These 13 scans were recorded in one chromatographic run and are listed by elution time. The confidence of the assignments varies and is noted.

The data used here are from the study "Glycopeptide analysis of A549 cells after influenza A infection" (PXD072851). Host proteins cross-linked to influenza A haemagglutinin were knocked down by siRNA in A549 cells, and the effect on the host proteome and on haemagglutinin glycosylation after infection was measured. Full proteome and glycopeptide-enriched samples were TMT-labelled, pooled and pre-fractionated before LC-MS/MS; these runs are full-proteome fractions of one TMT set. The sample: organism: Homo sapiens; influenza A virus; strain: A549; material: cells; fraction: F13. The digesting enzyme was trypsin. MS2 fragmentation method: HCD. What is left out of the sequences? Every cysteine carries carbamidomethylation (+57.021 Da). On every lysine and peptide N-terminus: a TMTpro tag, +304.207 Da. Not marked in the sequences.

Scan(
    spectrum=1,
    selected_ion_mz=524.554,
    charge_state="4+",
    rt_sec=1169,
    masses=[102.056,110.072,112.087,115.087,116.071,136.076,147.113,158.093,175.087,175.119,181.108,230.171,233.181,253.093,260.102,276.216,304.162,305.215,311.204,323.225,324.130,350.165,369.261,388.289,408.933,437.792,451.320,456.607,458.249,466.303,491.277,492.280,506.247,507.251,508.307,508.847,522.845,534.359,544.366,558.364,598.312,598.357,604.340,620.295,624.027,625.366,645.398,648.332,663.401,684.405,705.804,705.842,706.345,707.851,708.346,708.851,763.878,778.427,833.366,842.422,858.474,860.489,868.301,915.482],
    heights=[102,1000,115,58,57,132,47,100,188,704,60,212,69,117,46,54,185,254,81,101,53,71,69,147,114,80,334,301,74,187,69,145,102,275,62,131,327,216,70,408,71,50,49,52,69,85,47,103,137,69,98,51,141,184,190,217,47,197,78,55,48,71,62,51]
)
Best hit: KHGLAHDEM(ox)K as its M+1 isotope (0.99)
Modifications: oxidation on M9 | Monoisotopic mass: 2093.1873 Da | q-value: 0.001 | Protein: Thyroid hormone receptor-associated protein 3 (THRAP3, Q9Y2W1) | Measured neutral mass: 2094.187 Da (M+1 peak) | Order taken from the database: none
Ions assigned:
110.072	H immonium
558.364	b5++
451.320	y1
522.845	b4++
456.607	b7+++
305.215	intact tag
534.359	y2-CH4SO
778.427	y4-CH4SO
466.303	b3++
663.401	y3-CH4SO
102.056	E immonium
311.204	b3+++
437.792	b2++
684.405	b7++
369.261	b1++
508.307	p-CH4SO++++
842.422	y4
324.130	int(AHD)
915.482	y5-CH4SO
598.357	y2

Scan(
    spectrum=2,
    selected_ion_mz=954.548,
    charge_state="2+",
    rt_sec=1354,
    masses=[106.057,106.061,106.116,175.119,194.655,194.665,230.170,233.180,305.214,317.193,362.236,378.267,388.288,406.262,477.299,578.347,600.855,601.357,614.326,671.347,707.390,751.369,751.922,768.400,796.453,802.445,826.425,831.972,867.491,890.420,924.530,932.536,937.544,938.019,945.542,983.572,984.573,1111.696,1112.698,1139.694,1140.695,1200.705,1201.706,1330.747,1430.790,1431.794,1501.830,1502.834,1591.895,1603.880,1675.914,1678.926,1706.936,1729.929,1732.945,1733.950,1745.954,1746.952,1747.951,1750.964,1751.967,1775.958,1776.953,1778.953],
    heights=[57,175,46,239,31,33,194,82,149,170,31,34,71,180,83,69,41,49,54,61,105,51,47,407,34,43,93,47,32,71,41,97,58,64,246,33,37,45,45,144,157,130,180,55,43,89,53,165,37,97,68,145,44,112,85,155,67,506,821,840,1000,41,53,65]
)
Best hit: TATEKPGPAEAAR as its M+1 isotope (0.99)
Modifications: only the fixed ones | Monoisotopic mass: 1906.0769 Da | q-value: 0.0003 | Protein: NADPH:adrenodoxin oxidoreductase, mitochondrial (FDXR, P22570) | Measured neutral mass: 1907.081 Da (M+1 peak) | Order taken from the database: P8-E10
Ions assigned:
768.400	y8
175.119	y1
1201.706	y9 M+1
406.262	b1
317.193	y3
1502.834	y12 M+1
1140.695	b5 M+1
305.214	intact tag
1139.694	b5
1200.705	y9
707.390	b4
1431.794	y11 M+1
477.299	b2
578.347	b3
671.347	y7
614.326	y6
1501.830	y12
751.369	y8-NH3
601.357	y9++ M+1
1112.698	a5 M+1
1111.696	a5
1430.790	y11
600.855	y9++
378.267	a1

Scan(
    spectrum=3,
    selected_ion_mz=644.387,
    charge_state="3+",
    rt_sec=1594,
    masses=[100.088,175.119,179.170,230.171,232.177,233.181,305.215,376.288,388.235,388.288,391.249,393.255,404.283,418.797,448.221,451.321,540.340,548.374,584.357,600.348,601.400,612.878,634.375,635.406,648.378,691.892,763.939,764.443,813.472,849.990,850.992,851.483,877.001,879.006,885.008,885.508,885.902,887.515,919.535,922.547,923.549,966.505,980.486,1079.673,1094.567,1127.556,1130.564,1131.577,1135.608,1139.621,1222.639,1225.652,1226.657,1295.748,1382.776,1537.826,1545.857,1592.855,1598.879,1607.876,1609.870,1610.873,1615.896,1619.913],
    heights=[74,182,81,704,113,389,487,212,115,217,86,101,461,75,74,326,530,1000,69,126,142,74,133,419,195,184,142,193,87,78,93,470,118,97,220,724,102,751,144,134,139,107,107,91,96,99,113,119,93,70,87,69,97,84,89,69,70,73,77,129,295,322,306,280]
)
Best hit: VKQDSESPK as its M+1 isotope (0.99)
Modifications: only the fixed ones | Monoisotopic mass: 1929.1353 Da | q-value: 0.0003 | Protein: Zinc finger protein 800 (ZNF800, Q2TB10) | Measured neutral mass: 1930.139 Da (M+1 peak) | Order taken from the database: none
Ions assigned:
548.374	y2
540.340	b4++
305.215	intact tag
851.483	y5
404.283	b1
635.406	y3
451.321	y1
376.288	a1
648.378	b6++
764.443	y4
691.892	b7++
763.939	y8++
966.505	y6
1094.567	y7
1079.673	b4
1382.776	b7
1295.748	b6
418.797	b2++

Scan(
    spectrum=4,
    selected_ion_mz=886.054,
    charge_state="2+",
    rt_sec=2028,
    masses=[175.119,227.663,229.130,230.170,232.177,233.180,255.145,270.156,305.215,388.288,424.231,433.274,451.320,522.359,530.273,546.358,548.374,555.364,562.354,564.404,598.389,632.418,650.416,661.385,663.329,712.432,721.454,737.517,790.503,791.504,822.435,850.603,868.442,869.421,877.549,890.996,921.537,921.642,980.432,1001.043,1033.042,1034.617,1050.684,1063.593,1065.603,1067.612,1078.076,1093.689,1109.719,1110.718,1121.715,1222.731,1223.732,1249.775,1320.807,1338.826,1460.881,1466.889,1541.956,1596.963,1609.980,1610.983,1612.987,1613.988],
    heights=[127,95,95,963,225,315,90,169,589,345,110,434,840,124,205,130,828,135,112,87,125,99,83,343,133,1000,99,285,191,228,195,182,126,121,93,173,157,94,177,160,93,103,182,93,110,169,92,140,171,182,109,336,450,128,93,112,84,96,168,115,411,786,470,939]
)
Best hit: QIDKEPK as its M+1 isotope (0.99)
Modifications: only the fixed ones | Monoisotopic mass: 1769.0869 Da | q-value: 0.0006 | Protein: PHD finger protein 3 (PHF3, Q92576) | Measured neutral mass: 1770.093 Da (M+1 peak) | Order taken from the database: none
Ions assigned:
451.320	y1
548.374	y2
305.215	intact tag
1223.732	b5 M+1
433.274	b1
661.385	b3
1222.731	b5
1110.718	y4 M+1
1109.719	y4
1093.689	b4
555.364	y4++
546.358	b2
1320.807	y6-NH3

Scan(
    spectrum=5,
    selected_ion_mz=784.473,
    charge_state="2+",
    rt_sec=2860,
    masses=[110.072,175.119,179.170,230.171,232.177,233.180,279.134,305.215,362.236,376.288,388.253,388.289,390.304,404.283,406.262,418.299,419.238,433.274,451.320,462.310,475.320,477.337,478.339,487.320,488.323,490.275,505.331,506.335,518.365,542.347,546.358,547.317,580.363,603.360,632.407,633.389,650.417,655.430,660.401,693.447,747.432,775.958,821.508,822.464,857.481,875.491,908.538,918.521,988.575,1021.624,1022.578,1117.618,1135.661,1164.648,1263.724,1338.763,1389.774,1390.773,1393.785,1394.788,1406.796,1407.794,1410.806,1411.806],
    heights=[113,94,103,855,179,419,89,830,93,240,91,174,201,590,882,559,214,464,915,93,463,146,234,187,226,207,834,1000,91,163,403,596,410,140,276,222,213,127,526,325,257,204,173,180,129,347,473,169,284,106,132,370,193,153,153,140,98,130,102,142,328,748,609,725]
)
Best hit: VAASIGN(deam)AQK (0.60); VAASIGNAQ(deam)K (0.25)
Protein: PDZ and LIM domain protein 1 (PDLIM1, O00151) | Measured neutral mass: 1566.931 Da
Ions assigned (first sequence):
451.320	y1
305.215	intact tag
547.317	y8++
404.283	b1
475.320	b2
546.358	b3
1117.618	b9
632.407	y3-H2O
376.288	a1
633.389	b4
650.417	y3
775.958	p-NH3++
822.464	y5
918.521	b7
1164.648	y9
1022.578	y7
518.365	a3
Likely co-fragmented peptide: QNISQLEK (2+), giving y2 580.363, b3 660.401, y3 693.447, b4 747.432, y4 821.508, b5 875.491, y5 908.538, b6 988.575, y6 1021.624, y7 1135.661

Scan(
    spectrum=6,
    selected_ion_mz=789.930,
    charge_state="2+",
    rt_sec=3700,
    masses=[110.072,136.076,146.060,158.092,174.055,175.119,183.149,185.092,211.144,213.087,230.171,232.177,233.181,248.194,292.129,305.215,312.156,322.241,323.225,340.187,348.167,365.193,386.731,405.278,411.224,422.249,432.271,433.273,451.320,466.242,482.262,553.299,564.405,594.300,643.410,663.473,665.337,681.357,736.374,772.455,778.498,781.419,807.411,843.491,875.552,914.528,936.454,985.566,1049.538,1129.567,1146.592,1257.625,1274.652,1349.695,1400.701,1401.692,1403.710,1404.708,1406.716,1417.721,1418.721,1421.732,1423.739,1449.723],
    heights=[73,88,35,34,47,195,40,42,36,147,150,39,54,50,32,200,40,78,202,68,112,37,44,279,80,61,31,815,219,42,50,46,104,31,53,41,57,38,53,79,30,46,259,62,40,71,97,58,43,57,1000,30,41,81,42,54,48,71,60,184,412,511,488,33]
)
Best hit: QPLEAAAQTW(kyn)R (0.90)
Modifications: oxidation to kynurenine on W10 | Monoisotopic mass: 1577.8486 Da | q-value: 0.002 | Protein: General transcription factor 3C polypeptide 5 (GTF3C5, Q9Y5Q8) | Measured neutral mass: 1577.845 Da | Order taken from the database: none
Ions assigned:
1146.592	y10
433.273	b1
405.278	a1
807.411	y7
305.215	intact tag
175.119	y1
348.167	y2-NH3
936.454	y8
411.224	int(PLEA)
772.455	b4
914.528	b6
340.187	int(PLE)
843.491	b5
985.566	b7
1129.567	y10-NH3
665.337	y5
736.374	y6
643.410	b3
482.262	int(PLEAA)
781.419	p-NH3++
553.299	int(PLEAAA)
1049.538	y9
466.242	y3
183.149	int(PL-CO)
365.193	y2
211.144	int(PL)
158.092	y1-NH3
292.129	int(TW(kyn))
594.300	y4

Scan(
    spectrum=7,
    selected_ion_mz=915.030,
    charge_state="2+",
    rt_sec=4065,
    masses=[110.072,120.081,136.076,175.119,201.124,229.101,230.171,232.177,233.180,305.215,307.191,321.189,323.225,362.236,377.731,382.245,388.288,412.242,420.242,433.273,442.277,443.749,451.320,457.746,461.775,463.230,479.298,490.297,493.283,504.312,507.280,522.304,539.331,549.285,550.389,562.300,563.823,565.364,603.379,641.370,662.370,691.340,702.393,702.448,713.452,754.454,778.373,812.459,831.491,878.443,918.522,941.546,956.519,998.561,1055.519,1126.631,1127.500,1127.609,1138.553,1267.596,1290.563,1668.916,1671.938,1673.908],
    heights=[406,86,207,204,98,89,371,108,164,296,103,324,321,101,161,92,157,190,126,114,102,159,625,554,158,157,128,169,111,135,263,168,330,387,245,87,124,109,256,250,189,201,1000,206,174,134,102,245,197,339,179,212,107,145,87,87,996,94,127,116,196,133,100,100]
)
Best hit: GQLVESVGW(kyn)NK (0.90)
Modifications: oxidation to kynurenine on W9 | Monoisotopic mass: 1828.0340 Da | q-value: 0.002 | Protein: Vacuolar protein sorting-associated protein 18 homolog (VPS18, Q9P253) | Measured neutral mass: 1828.045 Da | Order taken from the database: G8-W9
Ions assigned:
451.320	y1
305.215	intact tag
603.379	b3
812.459	y4
702.448	b4
831.491	b5
918.522	b6
490.297	b2
998.561	y6
565.364	y2
362.236	b1
1127.609	y7

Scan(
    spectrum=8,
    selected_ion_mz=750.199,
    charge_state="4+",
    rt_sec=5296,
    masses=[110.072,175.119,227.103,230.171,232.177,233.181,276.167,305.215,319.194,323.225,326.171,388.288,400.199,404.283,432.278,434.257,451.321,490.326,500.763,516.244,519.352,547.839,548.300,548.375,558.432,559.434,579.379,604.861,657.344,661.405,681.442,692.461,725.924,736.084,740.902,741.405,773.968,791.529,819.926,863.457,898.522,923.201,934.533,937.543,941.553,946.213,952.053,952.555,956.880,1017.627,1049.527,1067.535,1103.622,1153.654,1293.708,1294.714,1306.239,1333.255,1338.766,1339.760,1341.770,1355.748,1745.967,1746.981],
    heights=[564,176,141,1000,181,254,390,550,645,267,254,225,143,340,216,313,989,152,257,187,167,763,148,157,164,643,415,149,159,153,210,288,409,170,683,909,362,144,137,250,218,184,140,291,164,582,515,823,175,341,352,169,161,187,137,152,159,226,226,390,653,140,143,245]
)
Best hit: EKLDGGIEPYRLPEVIQK as its M+1 isotope (0.99)
Modifications: only the fixed ones | Monoisotopic mass: 2995.7528 Da | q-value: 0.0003 | Protein: REST corepressor 1 (RCOR1, Q9UKL0) | Measured neutral mass: 2996.767 Da (M+1 peak) | Order taken from the database: K2-L3, P9-L12, P13-E14
Ions assigned:
451.321	y1
952.555	y14++ M+1
547.839	b4++
305.215	intact tag
952.053	y14++
579.379	y2
725.924	b8++
773.968	y10++
1017.627	y6
434.257	b1
692.461	y3
326.171	int(PEV)
736.084	b14+++
1103.622	b14++
661.405	b7++
490.326	b3++
604.861	b6++
791.529	y4

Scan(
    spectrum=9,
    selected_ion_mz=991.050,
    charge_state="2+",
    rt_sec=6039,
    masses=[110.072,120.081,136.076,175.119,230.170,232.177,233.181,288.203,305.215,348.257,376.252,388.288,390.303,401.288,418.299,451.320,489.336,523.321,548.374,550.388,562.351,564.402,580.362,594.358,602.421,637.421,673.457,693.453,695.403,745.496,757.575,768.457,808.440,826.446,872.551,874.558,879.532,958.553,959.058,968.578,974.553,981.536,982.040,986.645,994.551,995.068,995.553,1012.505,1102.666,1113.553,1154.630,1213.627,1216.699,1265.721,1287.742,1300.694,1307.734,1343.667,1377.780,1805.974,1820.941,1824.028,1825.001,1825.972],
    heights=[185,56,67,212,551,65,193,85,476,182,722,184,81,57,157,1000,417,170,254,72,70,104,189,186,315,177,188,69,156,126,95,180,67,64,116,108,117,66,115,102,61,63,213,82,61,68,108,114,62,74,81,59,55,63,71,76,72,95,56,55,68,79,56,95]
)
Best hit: AFATMGETVMSVK as its M+1 isotope (0.99)
Modifications: only the fixed ones | Monoisotopic mass: 1979.0717 Da | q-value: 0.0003 | Protein: tRNA selenocysteine 1-associated protein 1 (TRNAU1AP, Q9NX07) | Measured neutral mass: 1980.085 Da (M+1 peak) | Order taken from the database: G6-E7
Ions assigned:
451.320	y1
376.252	b1
305.215	intact tag
982.040	p-H2O++ M+1
594.358	b3
348.257	a1
768.457	y4
637.421	y3
523.321	b2
695.403	b4
1012.505	b7
968.578	y6
1343.667	b10
1113.553	b8
550.388	y2
808.440	b5-H2O
826.446	b5
981.536	p-H2O++
120.081	F immonium

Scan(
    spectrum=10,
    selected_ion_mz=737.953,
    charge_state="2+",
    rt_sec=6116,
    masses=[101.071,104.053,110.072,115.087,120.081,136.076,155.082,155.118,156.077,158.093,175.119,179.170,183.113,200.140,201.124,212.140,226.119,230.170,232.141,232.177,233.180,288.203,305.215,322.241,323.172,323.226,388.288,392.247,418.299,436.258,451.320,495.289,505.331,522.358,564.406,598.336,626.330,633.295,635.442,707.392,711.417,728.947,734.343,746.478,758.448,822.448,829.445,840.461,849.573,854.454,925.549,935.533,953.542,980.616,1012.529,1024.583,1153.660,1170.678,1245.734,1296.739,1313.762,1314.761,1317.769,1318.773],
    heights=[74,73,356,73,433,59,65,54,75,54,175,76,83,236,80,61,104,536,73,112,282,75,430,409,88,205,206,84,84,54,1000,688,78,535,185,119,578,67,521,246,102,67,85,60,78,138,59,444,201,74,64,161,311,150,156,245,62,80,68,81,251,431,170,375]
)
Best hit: W(kyn)MLTLAK (0.90)
Modifications: oxidation to kynurenine on W1 | Monoisotopic mass: 1473.8875 Da | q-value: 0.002 | Protein: 2',3'-cyclic-nucleotide 3'-phosphodiesterase (CNP, P09543) | Measured neutral mass: 1473.891 Da | Order taken from the database: L3-T4
Ions assigned:
451.320	y1
495.289	b1
626.330	b2
522.358	y2
635.442	y3
840.461	b4
305.215	intact tag
953.542	b5
1024.583	b6
849.573	y5
935.533	b5-H2O
980.616	y6
822.448	b4-H2O
598.336	a2
711.417	a3
505.331	y2-NH3
104.053	M immonium
728.947	p-H2O++
925.549	a5

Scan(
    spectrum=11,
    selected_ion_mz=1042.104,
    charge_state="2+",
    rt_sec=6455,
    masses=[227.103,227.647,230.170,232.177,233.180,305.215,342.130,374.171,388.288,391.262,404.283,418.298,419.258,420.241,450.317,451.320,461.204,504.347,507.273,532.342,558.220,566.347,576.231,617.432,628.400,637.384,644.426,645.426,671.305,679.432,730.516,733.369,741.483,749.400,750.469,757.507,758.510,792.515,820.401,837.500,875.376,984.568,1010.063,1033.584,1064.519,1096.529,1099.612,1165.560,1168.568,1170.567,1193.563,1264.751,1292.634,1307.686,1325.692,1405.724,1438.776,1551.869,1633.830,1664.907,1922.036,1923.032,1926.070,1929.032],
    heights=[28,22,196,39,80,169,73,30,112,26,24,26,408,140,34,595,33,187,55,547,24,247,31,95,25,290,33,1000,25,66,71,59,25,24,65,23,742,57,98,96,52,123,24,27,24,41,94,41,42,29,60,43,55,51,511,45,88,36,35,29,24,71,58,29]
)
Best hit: NIIIPEDFSIADK (0.99)
Modifications: only the fixed ones | Monoisotopic mass: 2082.1858 Da | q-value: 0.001 | Protein: Dimethyladenosine transferase (DIMT1, Q9UNQ2) | Measured neutral mass: 2082.193 Da | Order taken from the database: P5-D7
Ions assigned:
645.426	b3
758.510	b4
451.320	y1
532.342	b2
1325.692	y9
419.258	b1
637.384	y3
566.347	y2
504.347	a2
305.215	intact tag
984.568	y6
837.500	y5
617.432	a3
1438.776	y10
342.130	int(PED)
730.516	a4
750.469	y4
1307.686	y9-H2O
1551.869	y11
576.231	int(PEDFS)
227.103	int(PE)
1033.584	p-NH3++
391.262	a1
628.400	b3-NH3
741.483	b4-NH3

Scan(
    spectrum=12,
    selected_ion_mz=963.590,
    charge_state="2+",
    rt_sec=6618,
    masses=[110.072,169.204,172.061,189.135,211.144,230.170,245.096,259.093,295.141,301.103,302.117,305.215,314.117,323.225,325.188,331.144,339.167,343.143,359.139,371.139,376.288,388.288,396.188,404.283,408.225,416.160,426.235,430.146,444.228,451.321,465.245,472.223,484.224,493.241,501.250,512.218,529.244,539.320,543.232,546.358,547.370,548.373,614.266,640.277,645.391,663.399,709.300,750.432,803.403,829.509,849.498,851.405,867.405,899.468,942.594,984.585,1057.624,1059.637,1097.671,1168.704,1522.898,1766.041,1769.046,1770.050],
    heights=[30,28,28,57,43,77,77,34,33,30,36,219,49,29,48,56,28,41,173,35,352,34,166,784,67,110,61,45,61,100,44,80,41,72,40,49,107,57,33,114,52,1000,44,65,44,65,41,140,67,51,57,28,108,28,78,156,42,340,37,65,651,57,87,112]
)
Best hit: VPGSIALPVQTLVSAR(me) (0.40)
Measured neutral mass: 1925.165 Da
Ions assigned:
404.283	b1
1522.898	y15
376.288	a1
305.215	intact tag
984.585	y9
942.594	b7
1168.704	y11
426.235	int(PVQT)
539.320	int(PVQTL)
189.135	y1
829.509	b6
325.188	int(PVQ)
645.391	b4
1097.671	y10

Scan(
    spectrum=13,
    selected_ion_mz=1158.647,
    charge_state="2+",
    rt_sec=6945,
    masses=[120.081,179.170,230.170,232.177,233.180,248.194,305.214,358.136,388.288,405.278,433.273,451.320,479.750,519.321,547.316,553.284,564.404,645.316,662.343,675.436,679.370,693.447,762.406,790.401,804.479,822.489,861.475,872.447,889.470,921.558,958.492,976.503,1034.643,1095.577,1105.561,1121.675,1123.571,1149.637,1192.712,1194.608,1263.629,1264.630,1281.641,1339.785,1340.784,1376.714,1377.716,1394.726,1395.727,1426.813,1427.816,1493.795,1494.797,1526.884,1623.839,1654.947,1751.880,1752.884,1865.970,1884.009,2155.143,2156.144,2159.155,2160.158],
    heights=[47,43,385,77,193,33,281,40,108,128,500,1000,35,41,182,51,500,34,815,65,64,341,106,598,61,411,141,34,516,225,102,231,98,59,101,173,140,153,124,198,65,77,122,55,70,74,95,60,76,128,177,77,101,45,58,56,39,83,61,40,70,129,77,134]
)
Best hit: QNDQVSFASLVEELK as its M+1 isotope (0.99)
Modifications: only the fixed ones | Monoisotopic mass: 2314.2666 Da | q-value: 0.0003 | Protein: Kinectin (KTN1, Q86UP2) | Measured neutral mass: 2315.279 Da (M+1 peak) | Order taken from the database: none
Ions assigned:
451.320	y1
662.343	b3
790.401	b4
889.470	b5
564.404	y2
433.273	b1
822.489	y4
693.447	y3
305.214	intact tag
976.503	b6
921.558	y5
1194.608	b8
547.316	b2
1427.816	y10 M+1
1121.675	y7
1149.637	p-NH3++
861.475	a5
1123.571	b7
1426.813	y10
405.278	a1
1192.712	y8
1281.641	b9
762.406	a4
958.492	b6-H2O
1105.561	b7-H2O
1494.797	b11 M+1
1034.643	y6
1377.716	b10-H2O M+1
1752.884	b13 M+1
1493.795	b11
1264.630	b9-H2O M+1
1395.727	b10 M+1
1376.714	b10-H2O
1340.784	y9 M+1
675.436	y3-H2O
1263.629	b9-H2O
804.479	y4-H2O
1865.970	y14-NH3
1394.726	b10
1095.577	a7
1339.785	y9
120.081	F immonium
519.321	a2
358.136	int(NDQ)
1751.880	b13
645.316	b3-NH3
872.447	b5-NH3